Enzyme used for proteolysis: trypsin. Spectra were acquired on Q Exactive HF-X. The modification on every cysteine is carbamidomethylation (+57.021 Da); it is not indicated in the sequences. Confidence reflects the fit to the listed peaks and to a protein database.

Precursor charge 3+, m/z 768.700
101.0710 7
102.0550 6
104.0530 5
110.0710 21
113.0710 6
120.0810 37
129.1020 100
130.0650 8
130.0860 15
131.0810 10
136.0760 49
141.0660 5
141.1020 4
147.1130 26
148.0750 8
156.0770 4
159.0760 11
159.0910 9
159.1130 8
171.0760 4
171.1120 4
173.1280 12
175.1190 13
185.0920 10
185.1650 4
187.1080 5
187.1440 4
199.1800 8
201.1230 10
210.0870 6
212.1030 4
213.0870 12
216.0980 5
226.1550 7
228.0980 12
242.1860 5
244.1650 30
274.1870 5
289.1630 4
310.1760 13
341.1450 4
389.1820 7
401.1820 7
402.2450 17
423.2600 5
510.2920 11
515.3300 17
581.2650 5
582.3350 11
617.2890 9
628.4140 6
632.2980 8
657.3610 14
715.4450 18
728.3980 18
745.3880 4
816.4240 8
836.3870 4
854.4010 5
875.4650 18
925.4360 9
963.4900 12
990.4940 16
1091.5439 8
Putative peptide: GTSVDGHSLASSNTDFAFSLYK (99%)
Modified residues: none
Calculated monoisotopic mass: 2303.0706 Da
Cleavages seen: 12 of 21
Neutral mass: 2303.078 Da
What each peak is: 110.0710 [immonium H]; 120.0810 [immonium F]; 129.1020 [y1-H2O]; 130.0860 [y1-NH3]; 131.0810 [a2]; 136.0760 [immonium Y]; 141.0660 [b2-H2O]; 147.1130 [y1]; 159.0760 [b2]; 159.1130 [int SV-CO]; 173.1280 [int SL-CO]; 187.1080 [int SV]; 201.1230 [int SL]; 216.0980 [int NT]; 228.0980 [b3-H2O]; 310.1760 [y2]; 423.2600 [y3]; 510.2920 [y4]; 657.3610 [y5]; 728.3980 [y6]; 836.3870 [b9-H2O]; 854.4010 [b9]; 875.4650 [y7]; 925.4360 [b10]; 990.4940 [y8]; 1091.5439 [y9]